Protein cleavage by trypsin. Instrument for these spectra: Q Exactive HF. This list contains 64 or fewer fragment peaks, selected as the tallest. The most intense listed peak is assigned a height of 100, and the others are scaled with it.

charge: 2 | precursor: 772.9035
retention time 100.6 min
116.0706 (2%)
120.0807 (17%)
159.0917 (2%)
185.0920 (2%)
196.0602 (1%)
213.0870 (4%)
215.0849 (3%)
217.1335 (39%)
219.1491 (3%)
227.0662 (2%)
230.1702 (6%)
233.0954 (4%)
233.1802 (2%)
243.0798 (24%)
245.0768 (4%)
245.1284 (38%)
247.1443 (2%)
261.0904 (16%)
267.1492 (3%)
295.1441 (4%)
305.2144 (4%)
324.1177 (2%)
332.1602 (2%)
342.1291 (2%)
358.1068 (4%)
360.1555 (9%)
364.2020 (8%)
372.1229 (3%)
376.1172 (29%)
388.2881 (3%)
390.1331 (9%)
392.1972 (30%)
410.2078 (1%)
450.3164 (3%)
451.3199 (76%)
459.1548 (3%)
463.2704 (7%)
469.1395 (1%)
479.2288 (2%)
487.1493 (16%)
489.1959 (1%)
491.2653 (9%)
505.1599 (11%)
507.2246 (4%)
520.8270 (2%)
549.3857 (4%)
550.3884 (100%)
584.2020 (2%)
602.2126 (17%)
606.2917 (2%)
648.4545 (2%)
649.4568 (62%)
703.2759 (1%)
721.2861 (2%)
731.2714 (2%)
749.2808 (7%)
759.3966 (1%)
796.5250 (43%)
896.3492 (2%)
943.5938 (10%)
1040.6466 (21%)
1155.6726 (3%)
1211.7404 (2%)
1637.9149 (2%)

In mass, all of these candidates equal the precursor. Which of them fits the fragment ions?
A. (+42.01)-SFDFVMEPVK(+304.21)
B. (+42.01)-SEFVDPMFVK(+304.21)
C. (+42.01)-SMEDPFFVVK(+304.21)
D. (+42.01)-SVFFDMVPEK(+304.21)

The answer is (+42.01)-SMEDPFFVVK(+304.21), option C. b and y ions with a match: 2 for A, 3 for B, 14 for C and 1 for D.

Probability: 99%
Ions assigned: 451.3199 (y1) | 550.3884 (y2) | 649.4568 (y3) | 796.5250 (y4) | 943.5938 (y5) | 1040.6466 (y6) | 520.8270 (y6++) | 1155.6726 (y7) | 261.0904 (b2) | 390.1331 (b3) | 505.1599 (b4) | 602.2126 (b5) | 749.2808 (b6) | 896.3492 (b7) | 243.0798 (b2-H2O) | 372.1229 (b3-H2O) | 487.1493 (b4-H2O) | 584.2020 (b5-H2O) | 731.2714 (b6-H2O) | 233.0954 (a2) | 721.2861 (a6) | 185.0920 (int DP-CO) | 213.0870 (int DP) | 217.1335 (int PF-CO) | 219.1491 (int FV-CO) | 227.0662 (int ED-H2O) | 245.0768 (int ED) | 245.1284 (int PF) | 247.1443 (int FV) | 267.1492 (int FF-CO) | 295.1441 (int FF) | 324.1177 (int EDP-H2O) | 342.1291 (int EDP) | 358.1068 (int MED-H2O) | 360.1555 (int DPF) | 376.1172 (int MED) | 392.1972 (int PFF) | 489.1959 (int EDPF) | 491.2653 (int PFFV) | 507.2246 (int DPFF) | 120.0807 (immonium F) | 305.2144 (tag ion)